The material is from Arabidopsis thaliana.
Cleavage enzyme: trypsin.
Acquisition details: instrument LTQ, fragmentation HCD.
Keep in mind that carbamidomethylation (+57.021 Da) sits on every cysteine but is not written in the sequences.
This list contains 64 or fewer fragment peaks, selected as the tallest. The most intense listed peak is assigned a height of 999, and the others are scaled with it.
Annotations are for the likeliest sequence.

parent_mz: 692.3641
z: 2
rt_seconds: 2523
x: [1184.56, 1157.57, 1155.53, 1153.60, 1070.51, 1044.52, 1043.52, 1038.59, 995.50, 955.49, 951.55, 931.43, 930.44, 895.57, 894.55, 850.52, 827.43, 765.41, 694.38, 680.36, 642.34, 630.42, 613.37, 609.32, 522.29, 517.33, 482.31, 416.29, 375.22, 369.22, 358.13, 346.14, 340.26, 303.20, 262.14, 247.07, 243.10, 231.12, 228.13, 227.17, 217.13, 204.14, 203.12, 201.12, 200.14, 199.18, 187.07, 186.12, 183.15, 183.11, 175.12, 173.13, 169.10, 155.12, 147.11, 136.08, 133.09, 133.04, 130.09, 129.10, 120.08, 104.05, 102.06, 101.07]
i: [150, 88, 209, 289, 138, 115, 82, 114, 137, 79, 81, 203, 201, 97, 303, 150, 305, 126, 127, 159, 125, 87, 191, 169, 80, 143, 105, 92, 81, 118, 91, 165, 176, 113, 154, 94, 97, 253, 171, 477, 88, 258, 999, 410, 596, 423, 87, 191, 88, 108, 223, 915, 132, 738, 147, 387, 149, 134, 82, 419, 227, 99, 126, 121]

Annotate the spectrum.
147.11 y1 +K; 204.14 y2 +G; 303.20 y3 +V; 416.29 y4 +L; 517.33 y5 +T; 630.42 y6 +L; 850.52 y8 +GY; 951.55 y9 +T; 1038.59 y10 +S; 1153.60 y11 +D; 231.12 b2 +VM; 346.14 b3 +D; 129.10 y1-18; 130.09 y1-17; 186.12 y2-18; 203.12 a2; 104.05 immonium M; 136.08 immonium Y

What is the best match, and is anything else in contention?
VMDSTGYLTLVGK
Est. probability: 99%
Could also be: -
Likely co-fragmented peptide: LILISSNCPPLR [z=2] - 175.12 y1; 227.17 b2; 340.26 b3; 482.31 y4; 642.34 y5; 930.44 y8